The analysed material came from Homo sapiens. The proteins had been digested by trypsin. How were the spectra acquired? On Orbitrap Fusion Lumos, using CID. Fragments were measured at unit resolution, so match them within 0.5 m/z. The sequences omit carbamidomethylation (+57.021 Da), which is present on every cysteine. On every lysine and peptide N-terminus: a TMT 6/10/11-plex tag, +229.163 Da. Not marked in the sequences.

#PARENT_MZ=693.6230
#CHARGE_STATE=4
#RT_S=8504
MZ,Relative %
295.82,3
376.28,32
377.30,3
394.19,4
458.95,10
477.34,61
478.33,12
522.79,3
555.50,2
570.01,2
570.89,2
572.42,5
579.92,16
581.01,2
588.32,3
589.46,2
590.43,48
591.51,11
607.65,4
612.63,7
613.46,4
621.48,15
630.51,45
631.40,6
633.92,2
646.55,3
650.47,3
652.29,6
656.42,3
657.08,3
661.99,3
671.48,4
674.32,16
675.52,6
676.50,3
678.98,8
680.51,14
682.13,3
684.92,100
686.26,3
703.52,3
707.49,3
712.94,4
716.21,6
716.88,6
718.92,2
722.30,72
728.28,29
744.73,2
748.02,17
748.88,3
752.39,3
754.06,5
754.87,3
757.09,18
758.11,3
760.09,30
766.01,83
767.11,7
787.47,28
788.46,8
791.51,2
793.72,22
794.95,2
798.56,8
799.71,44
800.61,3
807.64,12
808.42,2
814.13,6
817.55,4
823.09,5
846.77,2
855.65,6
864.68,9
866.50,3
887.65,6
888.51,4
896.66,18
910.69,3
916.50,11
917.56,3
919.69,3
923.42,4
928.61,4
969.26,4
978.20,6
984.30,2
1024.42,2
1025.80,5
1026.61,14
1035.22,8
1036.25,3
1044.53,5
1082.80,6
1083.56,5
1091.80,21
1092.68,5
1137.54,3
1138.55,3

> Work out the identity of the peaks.
376.28 = y(1) +K, 477.34 = y(2) +T, 590.43 = y(3) +L, 703.52 = y(4) +I, 817.55 = y(5) +N, 621.48 = y(8) 2+ +NFY, 807.64 = y(12) 2+, 864.68 = y(13) 2+ +N, 674.32 = b(4), 787.47 = b(5) +I, 916.50 = b(6) +E, 458.95 = b(6) 2+, 1044.53 = b(7) +Q, 579.92 = b(8) 2+ +N, 630.51 = b(9) 2+ +T, 766.01 = b(12) 2+ +DGV, 896.66 = b(14) 2+ +NF, 1035.22 = b(16) 2+ +YN, 1091.80 = b(17) 2+ +I, 572.42 = y(3)-H2O, 748.02 = y(11)-H2O 2+, 757.09 = y(11) 2+ or b(12)-H2O 2+, 377.30 = y(1) iso1, 478.33 = y(2) iso1, 591.51 = y(3) iso1, 788.46 = b(5) iso1, 917.56 = b(6) iso1

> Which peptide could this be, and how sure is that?
AEMIIEQNTDGVNFYNILTK
Posterior probability: 0.99

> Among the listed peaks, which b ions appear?
b4, b5, b6, b7, b8, b9, b12, b14, b16 and b17.

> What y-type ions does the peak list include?
y1, y2, y3, y4, y5, y8, y12 and y13.

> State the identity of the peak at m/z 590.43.
Assignment for m/z 590.43: y(3), i.e. the last 3 residues (LTK), charge 1+.